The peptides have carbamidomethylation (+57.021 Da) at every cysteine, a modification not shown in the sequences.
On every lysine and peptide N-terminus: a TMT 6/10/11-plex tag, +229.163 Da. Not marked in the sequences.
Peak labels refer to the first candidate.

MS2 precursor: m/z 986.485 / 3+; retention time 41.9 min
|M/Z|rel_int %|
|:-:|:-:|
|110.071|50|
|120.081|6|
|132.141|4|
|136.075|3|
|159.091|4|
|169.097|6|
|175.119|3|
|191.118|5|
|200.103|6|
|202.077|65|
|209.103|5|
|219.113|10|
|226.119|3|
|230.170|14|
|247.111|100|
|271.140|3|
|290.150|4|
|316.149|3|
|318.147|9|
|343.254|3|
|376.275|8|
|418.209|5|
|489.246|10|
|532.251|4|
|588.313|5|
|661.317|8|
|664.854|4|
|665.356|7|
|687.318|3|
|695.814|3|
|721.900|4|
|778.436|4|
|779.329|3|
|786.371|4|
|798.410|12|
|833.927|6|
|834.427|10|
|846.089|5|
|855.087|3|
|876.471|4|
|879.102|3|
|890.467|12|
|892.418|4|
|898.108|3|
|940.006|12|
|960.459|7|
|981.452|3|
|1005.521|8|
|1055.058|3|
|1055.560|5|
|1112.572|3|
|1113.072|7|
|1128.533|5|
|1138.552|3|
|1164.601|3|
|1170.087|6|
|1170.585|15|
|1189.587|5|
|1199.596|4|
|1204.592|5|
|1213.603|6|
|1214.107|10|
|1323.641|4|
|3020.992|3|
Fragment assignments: 110.071: imm H, 120.081: imm F, 136.075: imm Y, 230.170: tag ion, 532.251: y5, 661.317: b4, 798.410: b10 2+, 833.927: b11 2+, 834.427: b11 2+ iso1, 890.467: b12 2+, 940.006: b13 2+, 960.459: b7, 1005.521: b14 2+, 1055.058: b15 2+, 1055.560: b15 2+ iso1, 1112.572: b16 2+, 1170.087: b17 2+, 1170.585: b17 2+ iso1, 1204.592: b18-H2O 2+, 1213.603: b18 2+, 1214.107: b18 2+ iso1
Proposed sequence: GVCDLADKYDALVMVDDSHATGF
Reliability: 99%
Modifications: only the fixed ones
Explained intensity: 37%
Bond coverage: 11 of 22
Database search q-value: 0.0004
Measured neutral mass: 2956.433 Da
Peptide ends: one end was not made by the enzyme

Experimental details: Sample source (organism): Chryseobacterium sp. P567. Conditions of this sample: strain: WX1; material: cells; time: 24 h; medium: doxycycline degradation medium. For digestion, trypsin was used. Spectra were recorded on Orbitrap Exploris 480 using HCD fragmentation.